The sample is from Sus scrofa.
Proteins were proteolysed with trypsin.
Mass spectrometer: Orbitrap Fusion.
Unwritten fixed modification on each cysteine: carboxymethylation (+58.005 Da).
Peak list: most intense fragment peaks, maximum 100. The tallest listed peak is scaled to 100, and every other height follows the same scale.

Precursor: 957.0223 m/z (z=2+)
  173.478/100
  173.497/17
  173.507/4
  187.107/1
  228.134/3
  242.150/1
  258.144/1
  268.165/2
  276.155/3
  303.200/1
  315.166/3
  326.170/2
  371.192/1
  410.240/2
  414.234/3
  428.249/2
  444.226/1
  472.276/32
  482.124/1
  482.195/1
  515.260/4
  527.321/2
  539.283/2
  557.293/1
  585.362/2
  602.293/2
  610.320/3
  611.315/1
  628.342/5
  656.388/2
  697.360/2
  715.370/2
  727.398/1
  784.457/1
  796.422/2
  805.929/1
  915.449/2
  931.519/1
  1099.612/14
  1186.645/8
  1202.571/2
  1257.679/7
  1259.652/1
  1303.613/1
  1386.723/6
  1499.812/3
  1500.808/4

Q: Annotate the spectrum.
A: 276.155 = y2+, 472.276 = y4+, 585.362 = y5+, 656.388 = y6+, 784.457 = y7+, 931.519 = y8+, 1099.612 = y10+, 1186.645 = y11+, 1257.679 = y12+, 1386.723 = y13+, 1499.812 = y14+, 187.107 = b2+, 414.234 = b4+, 527.321 = b5+, 727.398 = b7+, 258.144 = y2-H2O+, 805.929 = y15-NH3++, 268.165 = b3-H2O+, 796.422 = b8-H2O+, 315.166 = internal-SVQ, 326.170 = internal-PVE, 371.192 = internal-QLE, 410.240 = internal-QAIP, 428.249 = internal-SVQL, 444.226 = internal-PAFQ, 515.260 = internal-PAFQA, 628.342 = internal-PAFQAI, 1500.808 = y14+ isotope

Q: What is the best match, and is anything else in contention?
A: VSVQLEASPAFQAIPVEK
Estimated probability: 0.99

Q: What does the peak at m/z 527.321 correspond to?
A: The peak at m/z 527.321 belongs to b5+, i.e. the first 5 residues (VSVQL), charge 1+.

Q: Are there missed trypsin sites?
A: No missed sites.

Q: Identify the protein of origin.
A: PZP alpha-2-macroglobulin like (PZP, A0A8D0PV72), residues 875 to 892 (shared; other genes: 31).